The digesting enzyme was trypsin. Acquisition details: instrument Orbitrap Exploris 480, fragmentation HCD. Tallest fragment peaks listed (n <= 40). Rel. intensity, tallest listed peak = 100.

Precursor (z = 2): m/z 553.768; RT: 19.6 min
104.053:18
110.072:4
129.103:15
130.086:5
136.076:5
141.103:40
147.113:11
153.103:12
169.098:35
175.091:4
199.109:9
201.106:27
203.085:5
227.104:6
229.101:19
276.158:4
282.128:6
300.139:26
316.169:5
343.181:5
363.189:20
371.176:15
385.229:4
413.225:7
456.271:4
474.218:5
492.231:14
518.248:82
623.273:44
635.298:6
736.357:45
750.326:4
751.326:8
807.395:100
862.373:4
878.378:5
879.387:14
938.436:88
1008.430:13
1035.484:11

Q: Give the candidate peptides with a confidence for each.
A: APMAIMESEK
Match probability: 99%

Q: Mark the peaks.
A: 104.053: immonium M | 129.103: y1-H2O | 130.086: y1-NH3 | 141.103: a2 | 147.113: y1 | 169.098: b2 | 175.091: int. MA-CO | 201.106: int. PM-CO | 203.085: int. MA | 229.101: int. PM | 276.158: y2 | 282.128: b3-H2O | 300.139: b3 | 316.169: int. MAI | 343.181: a4 | 363.189: y3 | 371.176: b4 | 413.225: int. PMAI | 474.218: y4-H2O | 492.231: y4 | 518.248: y9++ | 623.273: y5 | 736.357: y6 | 807.395: y7 | 938.436: y8 | 1035.484: y9

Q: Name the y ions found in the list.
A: y1, y2, y3, y4, y5, y6, y7, y8 and y9.